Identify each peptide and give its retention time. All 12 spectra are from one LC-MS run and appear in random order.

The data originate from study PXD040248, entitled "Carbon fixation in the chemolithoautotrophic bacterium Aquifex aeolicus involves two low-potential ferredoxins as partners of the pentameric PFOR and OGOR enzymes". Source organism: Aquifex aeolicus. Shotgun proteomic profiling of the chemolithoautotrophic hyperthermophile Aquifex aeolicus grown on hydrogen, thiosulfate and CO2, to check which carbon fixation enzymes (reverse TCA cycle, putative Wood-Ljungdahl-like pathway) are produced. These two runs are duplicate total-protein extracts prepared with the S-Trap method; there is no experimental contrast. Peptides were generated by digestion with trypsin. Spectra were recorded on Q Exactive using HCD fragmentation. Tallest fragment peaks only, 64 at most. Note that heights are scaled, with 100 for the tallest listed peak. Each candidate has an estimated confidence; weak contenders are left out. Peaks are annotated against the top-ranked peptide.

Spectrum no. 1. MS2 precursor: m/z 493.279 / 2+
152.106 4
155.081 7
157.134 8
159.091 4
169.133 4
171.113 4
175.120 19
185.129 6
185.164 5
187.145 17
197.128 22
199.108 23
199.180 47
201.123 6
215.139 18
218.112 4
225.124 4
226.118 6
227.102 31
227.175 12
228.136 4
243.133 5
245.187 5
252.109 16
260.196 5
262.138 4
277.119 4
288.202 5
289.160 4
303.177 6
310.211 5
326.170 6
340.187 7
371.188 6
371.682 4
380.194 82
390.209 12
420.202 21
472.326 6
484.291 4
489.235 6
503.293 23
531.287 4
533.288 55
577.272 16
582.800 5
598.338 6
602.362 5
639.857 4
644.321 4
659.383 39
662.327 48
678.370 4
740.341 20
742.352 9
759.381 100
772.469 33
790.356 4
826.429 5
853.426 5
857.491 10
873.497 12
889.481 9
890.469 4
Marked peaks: 175.120 is y1 +R, 289.160 is y2 +N, 420.202 is y3 +M, 533.288 is y4 +L, 662.327 is y5 +E, 759.381 is y6 +P, 380.194 is y6²⁺, 227.175 is b2 +LL, 644.321 is y5-H2O, 742.352 is y6-NH3, 371.188 is y6-H2O²⁺, 371.682 is y6-NH3²⁺, 199.180 is a2, 199.108 is internal PE-CO, 215.139 is internal EL-CO, 225.124 is internal EL-H2O, 227.102 is internal PE, 243.133 is internal EL, 340.187 is internal LPE
ID: LLPELMNR, probability 0.99
Elution time: 88.4 minutes

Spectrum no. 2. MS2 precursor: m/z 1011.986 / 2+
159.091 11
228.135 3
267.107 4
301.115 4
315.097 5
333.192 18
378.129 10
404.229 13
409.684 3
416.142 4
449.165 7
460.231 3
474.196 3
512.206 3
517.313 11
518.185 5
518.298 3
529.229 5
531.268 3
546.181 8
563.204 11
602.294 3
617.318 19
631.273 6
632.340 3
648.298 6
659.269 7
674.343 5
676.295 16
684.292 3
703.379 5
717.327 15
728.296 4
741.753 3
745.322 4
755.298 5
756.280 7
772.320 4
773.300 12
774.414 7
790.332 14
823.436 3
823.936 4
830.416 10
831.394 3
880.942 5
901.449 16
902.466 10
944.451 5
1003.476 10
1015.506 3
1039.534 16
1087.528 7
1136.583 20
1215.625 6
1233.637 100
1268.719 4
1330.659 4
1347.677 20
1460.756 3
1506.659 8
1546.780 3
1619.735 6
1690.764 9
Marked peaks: 333.192 is y2 +WK, 404.229 is y3 +A, 517.313 is y4 +I, 632.340 is y5 +D, 703.379 is y6 +A, 774.414 is y7 +A, 902.466 is y8 +Q, 1039.534 is y9 +H, 1136.583 is y10 +P, 1233.637 is y11 +P, 617.318 is y11²⁺, 1347.677 is y12 +N, 674.343 is y12²⁺, 1460.756 is y13 +L, 823.436 is y15²⁺ +AN, 880.942 is y16²⁺ +D, 378.129 is b3 +FDD, 449.165 is b4 +A, 563.204 is b5 +N, 676.295 is b6 +L, 790.332 is b7 +N, 1506.659 is b14, 1619.735 is b15 +I, 1690.764 is b16 +A, 1215.625 is y11-H2O, 1330.659 is y12-NH3, 546.181 is b5-NH3, 659.269 is b6-NH3, 772.320 is b7-H2O, 773.300 is b7-NH3, 745.322 is b14-NH3²⁺, 648.298 is a6, 1003.476 is precursor-NH3²⁺, 228.135 is internal NL, 301.115 is internal DAN, 416.142 is internal DDAN, 460.231 is internal PPHQ, 531.268 is internal PPHQA, 159.091 is imm W, 823.936 is y15²⁺ iso1
ID: FDDANLNPPHQAADIAWK, probability 0.99
Elution time: 106.1 minutes

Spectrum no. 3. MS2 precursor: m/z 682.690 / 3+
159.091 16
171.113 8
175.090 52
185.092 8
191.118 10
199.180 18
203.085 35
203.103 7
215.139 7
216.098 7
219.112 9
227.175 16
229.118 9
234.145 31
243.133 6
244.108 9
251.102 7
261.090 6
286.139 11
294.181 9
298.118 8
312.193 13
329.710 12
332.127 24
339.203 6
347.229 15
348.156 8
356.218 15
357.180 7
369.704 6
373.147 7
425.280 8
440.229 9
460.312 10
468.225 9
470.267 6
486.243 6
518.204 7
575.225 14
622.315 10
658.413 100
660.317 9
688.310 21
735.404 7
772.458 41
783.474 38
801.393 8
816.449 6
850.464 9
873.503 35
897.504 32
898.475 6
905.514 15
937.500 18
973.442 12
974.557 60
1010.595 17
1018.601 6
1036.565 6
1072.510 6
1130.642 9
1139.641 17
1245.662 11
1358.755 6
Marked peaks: 234.145 is y2 +SK, 347.229 is y3 +I, 460.312 is y4 +L, 658.413 is y6 +PT, 329.710 is y6²⁺, 772.458 is y7 +N, 873.503 is y8 +T, 974.557 is y9 +T, 1130.642 is y11 +GV, 1245.662 is y12 +D, 1358.755 is y13 +L, 203.085 is b2 +AM, 332.127 is b3 +E, 518.204 is b4 +W, 575.225 is b5 +G, 688.310 is b6 +I, 801.393 is b7 +L, 973.442 is b9 +DG, 1072.510 is b10 +V, 175.090 is a2, 660.317 is a6, 171.113 is internal GI, 185.092 is internal TT-H2O, 203.103 is internal TT, 215.139 is internal TL, 216.098 is internal TN, 229.118 is internal LD, 244.108 is internal WG, 261.090 is internal ME, 286.139 is internal LDG, 294.181 is internal PTL-H2O, 312.193 is internal PTL, 159.091 is imm W
ID: AMEWGILDGVTTNPTLISK, probability 0.99
Probable co-eluting peptide: LLEINPLAIVDR (2+), giving 227.175 is b2, 356.218 is b3, 783.474 is y7, 1010.595 is y9, 1139.641 is y10
Elution time: 137.3 minutes

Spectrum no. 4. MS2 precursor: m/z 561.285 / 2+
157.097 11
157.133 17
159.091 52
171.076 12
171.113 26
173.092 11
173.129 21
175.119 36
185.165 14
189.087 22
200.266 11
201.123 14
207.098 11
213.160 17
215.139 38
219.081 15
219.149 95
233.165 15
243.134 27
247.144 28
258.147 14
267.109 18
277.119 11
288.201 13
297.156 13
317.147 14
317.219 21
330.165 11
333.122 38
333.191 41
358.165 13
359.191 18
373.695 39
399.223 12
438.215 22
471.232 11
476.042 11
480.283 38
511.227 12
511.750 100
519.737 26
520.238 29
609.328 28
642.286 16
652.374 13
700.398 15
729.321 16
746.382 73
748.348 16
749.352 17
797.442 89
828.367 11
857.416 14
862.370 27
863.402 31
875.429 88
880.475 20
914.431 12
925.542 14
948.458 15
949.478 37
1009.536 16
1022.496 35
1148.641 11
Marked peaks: 317.219 is y3 +GIK, 480.283 is y4 +Y, 609.328 is y5 +E, 746.382 is y6 +H, 373.695 is y6²⁺, 875.429 is y7 +E, 438.215 is y7²⁺, 1022.496 is y8 +F, 511.750 is y8²⁺, 247.144 is b2 +VF, 642.286 is b5 +EHE, 862.370 is b7 +YG, 857.416 is y7-H2O, 219.149 is a2
ID: VFEHEYGIK, probability 0.99
Elution time: 50.2 minutes

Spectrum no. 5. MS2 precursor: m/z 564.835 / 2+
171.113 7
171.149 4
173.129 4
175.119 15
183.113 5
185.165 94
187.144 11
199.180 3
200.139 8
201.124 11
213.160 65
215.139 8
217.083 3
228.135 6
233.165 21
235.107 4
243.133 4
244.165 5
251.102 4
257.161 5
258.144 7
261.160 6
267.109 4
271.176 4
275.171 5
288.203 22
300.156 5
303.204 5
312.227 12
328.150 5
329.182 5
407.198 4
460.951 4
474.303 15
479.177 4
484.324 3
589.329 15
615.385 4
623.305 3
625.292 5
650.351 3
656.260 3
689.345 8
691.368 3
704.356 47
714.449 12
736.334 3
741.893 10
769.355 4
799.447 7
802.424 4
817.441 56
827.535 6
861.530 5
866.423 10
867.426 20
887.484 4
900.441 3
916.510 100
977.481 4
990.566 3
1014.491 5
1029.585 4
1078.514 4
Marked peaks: 175.119 is y1 +R, 474.303 is y4 +SLV, 589.329 is y5 +D, 704.356 is y6 +D, 817.441 is y7 +I, 916.510 is y8 +V, 1029.585 is y9 +I, 213.160 is b2 +VI, 312.227 is b3 +V, 257.161 is y2-NH3, 185.165 is a2, 173.129 is internal SL-CO, 183.113 is internal SL-H2O, 201.124 is internal SL
ID: VIVIDDSLVR, probability 0.98
Elution time: 103.3 minutes

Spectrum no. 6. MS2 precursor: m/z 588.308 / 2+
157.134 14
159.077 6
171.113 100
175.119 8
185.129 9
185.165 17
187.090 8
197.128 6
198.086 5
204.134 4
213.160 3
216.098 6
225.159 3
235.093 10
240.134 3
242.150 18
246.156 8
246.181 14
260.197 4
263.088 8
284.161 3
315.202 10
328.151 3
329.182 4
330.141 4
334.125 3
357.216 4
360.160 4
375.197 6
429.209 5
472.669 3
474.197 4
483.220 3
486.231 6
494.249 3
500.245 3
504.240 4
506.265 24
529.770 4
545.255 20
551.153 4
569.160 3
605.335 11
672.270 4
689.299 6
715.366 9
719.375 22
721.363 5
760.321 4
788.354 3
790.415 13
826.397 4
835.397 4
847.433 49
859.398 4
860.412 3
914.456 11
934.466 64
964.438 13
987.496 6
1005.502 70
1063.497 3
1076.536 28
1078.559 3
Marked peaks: 246.181 is y2 +VK, 506.265 is y4 +ME, 605.335 is y5 +V, 719.375 is y6 +N, 790.415 is y7 +A, 847.433 is y8 +G, 934.466 is y9 +S, 1005.502 is y10 +A, 1076.536 is y11 +A, 171.113 is b2 +VA, 242.150 is b3 +A, 329.182 is b4 +S, 357.216 is y3-H2O, 987.496 is y10-H2O, 494.249 is y10-H2O²⁺, 529.770 is y11-H2O²⁺, 159.077 is internal AS, 198.086 is internal ASG-H2O, 216.098 is internal ASG, 330.141 is internal SGAN, 360.160 is internal VME
ID: VAASGANVMEVK, probability 0.99
Elution time: 52.0 minutes

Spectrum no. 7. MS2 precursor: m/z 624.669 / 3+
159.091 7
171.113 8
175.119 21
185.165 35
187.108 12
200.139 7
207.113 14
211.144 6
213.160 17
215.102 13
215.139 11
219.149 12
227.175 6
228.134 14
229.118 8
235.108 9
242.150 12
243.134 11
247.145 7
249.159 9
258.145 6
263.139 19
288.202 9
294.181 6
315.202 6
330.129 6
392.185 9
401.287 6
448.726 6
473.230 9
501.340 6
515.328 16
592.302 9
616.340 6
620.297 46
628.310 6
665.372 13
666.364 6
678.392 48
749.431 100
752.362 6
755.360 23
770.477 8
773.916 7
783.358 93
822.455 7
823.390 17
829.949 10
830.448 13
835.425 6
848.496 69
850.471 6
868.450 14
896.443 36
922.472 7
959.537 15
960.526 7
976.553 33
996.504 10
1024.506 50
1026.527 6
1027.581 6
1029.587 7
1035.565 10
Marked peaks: 175.119 is y1 +R, 288.202 is y2 +L, 401.287 is y3 +I, 515.328 is y4 +N, 678.392 is y5 +Y, 749.431 is y6 +A, 848.496 is y7 +V, 976.553 is y8 +Q, 473.230 is b4, 620.297 is b5 +F, 783.358 is b6 +Y, 392.185 is b6²⁺, 896.443 is b7 +L, 448.726 is b7²⁺, 1024.506 is b8 +Q, 959.537 is y8-NH3, 592.302 is a5, 755.360 is a6, 868.450 is a7, 996.504 is a8, 171.113 is internal VA, 200.139 is internal QV-CO, 207.113 is internal AY-CO, 227.175 is internal IL, 228.134 is internal QV, 235.108 is internal AY, 242.150 is internal LQ
ID: RMQGFYLQVAYNILR, probability 0.99
Elution time: 136.0 minutes

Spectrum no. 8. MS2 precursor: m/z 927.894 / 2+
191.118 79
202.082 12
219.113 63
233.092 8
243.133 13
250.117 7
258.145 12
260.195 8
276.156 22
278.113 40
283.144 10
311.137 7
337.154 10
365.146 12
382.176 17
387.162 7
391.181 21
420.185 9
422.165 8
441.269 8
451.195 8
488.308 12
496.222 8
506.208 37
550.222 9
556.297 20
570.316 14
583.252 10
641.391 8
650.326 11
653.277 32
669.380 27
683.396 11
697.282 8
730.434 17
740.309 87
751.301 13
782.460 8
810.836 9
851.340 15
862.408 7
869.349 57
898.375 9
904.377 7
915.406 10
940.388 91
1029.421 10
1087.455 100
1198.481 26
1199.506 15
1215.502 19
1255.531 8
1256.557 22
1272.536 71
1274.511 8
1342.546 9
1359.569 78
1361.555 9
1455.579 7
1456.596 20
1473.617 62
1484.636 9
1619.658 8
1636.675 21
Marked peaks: 276.156 is y2 +EK, 391.181 is y3 +D, 506.208 is y4 +D, 653.277 is y5 +F, 740.309 is y6 +S, 869.349 is y7 +E, 940.388 is y8 +A, 1087.455 is y9 +F, 1272.536 is y11 +GQ, 1359.569 is y12 +S, 1473.617 is y13 +N, 1636.675 is y14 +Y, 219.113 is b2 +AF, 382.176 is b3 +Y, 496.222 is b4 +N, 583.252 is b5 +S, 915.406 is b8 +GQF, 258.145 is y2-H2O, 851.340 is y7-H2O, 1198.481 is y10-NH3, 1342.546 is y12-NH3, 1456.596 is y13-NH3, 1619.658 is y14-NH3, 751.301 is b7-NH3, 898.375 is b8-NH3, 191.118 is a2, 202.082 is internal NS, 250.117 is internal YN-CO, 278.113 is internal YN, 283.144 is internal FY-CO, 311.137 is internal FY, 365.146 is internal YNS, 387.162 is internal NSGQ, 420.185 is internal SGQF, 422.165 is internal YNSG
ID: AFYNSGQFAESFDDEK, probability 0.99
Elution time: 116.2 minutes

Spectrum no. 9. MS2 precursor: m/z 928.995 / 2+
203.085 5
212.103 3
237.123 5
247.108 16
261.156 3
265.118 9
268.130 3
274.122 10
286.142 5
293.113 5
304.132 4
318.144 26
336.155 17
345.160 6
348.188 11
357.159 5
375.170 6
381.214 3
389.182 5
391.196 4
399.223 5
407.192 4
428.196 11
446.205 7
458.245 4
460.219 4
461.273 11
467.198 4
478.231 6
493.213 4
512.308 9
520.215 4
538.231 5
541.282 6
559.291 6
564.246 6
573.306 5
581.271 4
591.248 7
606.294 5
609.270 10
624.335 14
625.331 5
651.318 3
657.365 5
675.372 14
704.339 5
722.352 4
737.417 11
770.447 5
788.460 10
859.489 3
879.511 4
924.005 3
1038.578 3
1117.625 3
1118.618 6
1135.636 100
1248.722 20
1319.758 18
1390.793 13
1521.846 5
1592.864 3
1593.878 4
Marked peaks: 261.156 is y2 +NK, 348.188 is y3 +S, 461.273 is y4 +I, 624.335 is y5 +Y, 737.417 is y6 +L, 1038.578 is y9 +STI, 1135.636 is y10 +P, 1248.722 is y11 +L, 1319.758 is y12 +A, 1390.793 is y13 +A, 1521.846 is y14 +M, 1592.864 is y15 +A, 265.118 is b2 +YT, 336.155 is b3 +A, 467.198 is b4 +M, 538.231 is b5 +A, 609.270 is b6 +A, 722.352 is b7 +L, 1117.625 is y10-H2O, 1118.618 is y10-NH3, 247.108 is b2-H2O, 318.144 is b3-H2O, 704.339 is b7-H2O, 237.123 is a2, 581.271 is a6, 203.085 is internal AM, 268.130 is internal PST-H2O, 274.122 is internal AMA, 286.142 is internal PST, 304.132 is internal TAM, 345.160 is internal AMAA, 375.170 is internal TAMA, 399.223 is internal LPST, 478.231 is internal YISN, 512.308 is internal PSTIL, 675.372 is internal PSTILY, 1593.878 is y15 iso1
ID: YTAMAALPSTILYISNK, probability 0.99
Elution time: 134.9 minutes

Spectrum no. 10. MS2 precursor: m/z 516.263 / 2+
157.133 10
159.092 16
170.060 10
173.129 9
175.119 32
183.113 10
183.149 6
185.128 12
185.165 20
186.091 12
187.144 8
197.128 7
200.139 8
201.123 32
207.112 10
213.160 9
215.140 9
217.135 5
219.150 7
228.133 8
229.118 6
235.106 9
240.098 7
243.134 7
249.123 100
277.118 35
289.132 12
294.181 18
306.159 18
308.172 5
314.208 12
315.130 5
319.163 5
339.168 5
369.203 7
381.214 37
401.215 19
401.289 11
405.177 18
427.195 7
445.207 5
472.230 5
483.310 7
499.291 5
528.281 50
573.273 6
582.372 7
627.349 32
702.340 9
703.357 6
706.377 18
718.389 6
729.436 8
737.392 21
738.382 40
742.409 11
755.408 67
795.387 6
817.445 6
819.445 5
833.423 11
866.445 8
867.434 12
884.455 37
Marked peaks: 294.181 is y2 +FK, 381.214 is y3 +S, 528.281 is y4 +F, 627.349 is y5 +V, 755.408 is y6 +Q, 884.455 is y7 +E, 277.118 is b2 +FE, 405.177 is b3 +Q, 737.392 is y6-H2O, 738.382 is y6-NH3, 369.203 is y6-H2O²⁺, 866.445 is y7-H2O, 249.123 is a2, 200.139 is internal QV-CO, 207.112 is internal FS-CO, 228.133 is internal QV, 235.106 is internal FS
ID: FEQVFSFK, probability 0.99
Elution time: 103.2 minutes

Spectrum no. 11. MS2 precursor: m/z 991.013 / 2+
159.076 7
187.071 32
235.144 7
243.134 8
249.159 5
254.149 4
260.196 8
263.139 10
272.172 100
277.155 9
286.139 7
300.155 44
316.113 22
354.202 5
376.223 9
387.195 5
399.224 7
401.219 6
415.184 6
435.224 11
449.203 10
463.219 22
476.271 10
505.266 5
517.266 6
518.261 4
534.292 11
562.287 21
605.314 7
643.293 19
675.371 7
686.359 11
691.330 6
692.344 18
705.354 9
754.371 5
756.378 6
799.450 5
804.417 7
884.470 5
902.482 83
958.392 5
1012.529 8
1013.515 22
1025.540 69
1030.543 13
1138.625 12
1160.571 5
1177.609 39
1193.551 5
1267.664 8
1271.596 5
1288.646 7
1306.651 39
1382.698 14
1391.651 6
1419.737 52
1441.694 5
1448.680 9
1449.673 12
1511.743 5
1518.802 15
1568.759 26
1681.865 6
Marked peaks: 260.196 is y2 +IK, 476.271 is y4 +TD, 605.314 is y5 +E, 692.344 is y6 +S, 902.482 is y8 +PL, 1030.543 is y9 +Q, 1177.609 is y10 +F, 1306.651 is y11 +E, 1419.737 is y12 +L, 1518.802 is y13 +V, 1681.865 is y14 +Y, 187.071 is b2 +GE, 300.155 is b3 +I, 463.219 is b4 +Y, 562.287 is b5 +V, 675.371 is b6 +L, 804.417 is b7 +E, 884.470 is y8-H2O, 1012.529 is y9-H2O, 1013.515 is y9-NH3, 1288.646 is y11-H2O, 159.076 is a2, 435.224 is a4, 534.292 is a5, 235.144 is internal YV-CO, 243.134 is internal EI, 249.159 is internal IY-CO, 263.139 is internal YV, 277.155 is internal IY, 376.223 is internal IYV, 505.266 is internal EIYV, 518.261 is internal LEFQ, 643.293 is internal PLSETD
ID: GEIYVLEFQPLSETDIK, probability 0.99
Probable co-eluting peptide: GEEVGEDELPELWLDPR (2+), giving 272.172 is y2, 316.113 is b3, 415.184 is b4, 686.359 is y5, 799.450 is y6, 1025.540 is y8, 1138.625 is y9, 1267.664 is y10, 1382.698 is y11, 1511.743 is y12, 1568.759 is y13
Elution time: 136.8 minutes

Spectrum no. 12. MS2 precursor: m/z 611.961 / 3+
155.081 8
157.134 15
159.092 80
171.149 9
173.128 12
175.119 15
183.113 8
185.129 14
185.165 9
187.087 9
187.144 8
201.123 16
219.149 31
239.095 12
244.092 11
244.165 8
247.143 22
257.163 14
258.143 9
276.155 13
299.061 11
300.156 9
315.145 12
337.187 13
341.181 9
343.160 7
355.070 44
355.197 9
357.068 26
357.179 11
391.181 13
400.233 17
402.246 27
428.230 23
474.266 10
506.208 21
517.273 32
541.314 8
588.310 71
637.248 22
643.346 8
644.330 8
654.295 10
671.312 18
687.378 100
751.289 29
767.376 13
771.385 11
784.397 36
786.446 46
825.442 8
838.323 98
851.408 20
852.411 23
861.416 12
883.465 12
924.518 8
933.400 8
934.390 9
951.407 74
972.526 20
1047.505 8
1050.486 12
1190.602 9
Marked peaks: 276.155 is y2 +EK, 391.181 is y3 +D, 506.208 is y4 +D, 637.248 is y5 +M, 751.289 is y6 +N, 838.323 is y7 +S, 951.407 is y8 +L, 185.129 is b2 +IA, 428.230 is b4 +GW, 541.314 is b5 +I, 784.397 is b7 +NE, 883.465 is b8 +V, 258.143 is y2-H2O, 187.087 is y3-H2O²⁺, 933.400 is y8-H2O, 767.376 is b7-NH3, 157.134 is a2, 400.233 is a4, 315.145 is internal AGW, 343.160 is internal NEV, 357.179 is internal INE, 159.092 is imm W
ID: IAGWINEVLSNMDDEK, probability 0.99
Probable co-eluting peptide: VFEPGLSMWVVADNIR (3+), giving 175.119 is y1, 247.143 is b2, 402.246 is y3, 517.273 is y4, 588.310 is y5, 643.346 is b6, 687.378 is y6, 786.446 is y7, 861.416 is b8, 972.526 is y8, 1190.602 is y10
Elution time: 140.0 minutes